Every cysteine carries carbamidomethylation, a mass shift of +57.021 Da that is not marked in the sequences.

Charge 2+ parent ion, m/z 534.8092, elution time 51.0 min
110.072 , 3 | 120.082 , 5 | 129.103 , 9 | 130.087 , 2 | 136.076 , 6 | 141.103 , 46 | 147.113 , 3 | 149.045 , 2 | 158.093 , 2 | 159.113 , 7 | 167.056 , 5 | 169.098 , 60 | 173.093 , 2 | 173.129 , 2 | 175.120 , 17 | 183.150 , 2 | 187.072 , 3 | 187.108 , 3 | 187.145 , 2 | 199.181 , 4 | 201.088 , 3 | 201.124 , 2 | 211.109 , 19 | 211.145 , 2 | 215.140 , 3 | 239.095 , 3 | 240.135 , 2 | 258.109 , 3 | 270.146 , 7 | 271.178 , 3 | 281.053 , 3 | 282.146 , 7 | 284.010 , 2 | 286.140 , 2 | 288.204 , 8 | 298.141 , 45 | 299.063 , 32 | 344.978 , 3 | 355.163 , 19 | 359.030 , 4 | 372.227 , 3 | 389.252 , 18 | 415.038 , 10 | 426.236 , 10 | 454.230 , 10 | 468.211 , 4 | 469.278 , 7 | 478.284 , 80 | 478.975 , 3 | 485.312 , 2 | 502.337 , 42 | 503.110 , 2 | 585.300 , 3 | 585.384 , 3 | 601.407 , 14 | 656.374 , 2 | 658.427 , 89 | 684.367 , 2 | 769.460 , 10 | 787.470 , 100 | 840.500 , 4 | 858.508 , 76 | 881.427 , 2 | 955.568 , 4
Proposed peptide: (ac)-APAEGVLTLR
ID confidence: 0.99
Modified residues: acetylation on the N-terminus | Elemental formula: C47H81N13O15 | Monoisotopic mass: 1067.5975 Da | Mass error: +5.9 ppm | Share of listed intensity explained: 83% | Source protein: Epidermal growth factor receptor kinase substrate 8-like protein 2 (EPS8L2, Q9H6S3) | Position in protein: 296-305 | Taxon: Homo sapiens | Stretches of unproven order: none
Assignments: 787.470 y7, 658.427 y6, 478.284 y9^2, 858.508 y8, 169.098 int(PA), 141.103 int(PA-CO), 298.141 int(PAE), 502.337 y4, 211.109 b2, 355.163 int(PAEG), 389.252 y3, 175.120 y1, 601.407 y5, 769.460 y7-H2O, 454.230 int(PAEGV), 288.204 y2, 282.146 b3, 469.278 y9-H2O^2, 955.568 y9, 468.211 b5, 840.500 y8-H2O, 201.088 int(AE), 215.140 int(LT), 372.227 y3-NH3, 271.178 y2-NH3, 258.109 int(AEG), 187.072 int(EG), 158.093 y1-NH3, 485.312 y4-NH3, 187.145 int(LT-CO), 286.140 int(EGV), 173.093 int(AE-CO)

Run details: The origin of the sample is Homo sapiens. Digested with trypsin. Fragmentation mode: HCD.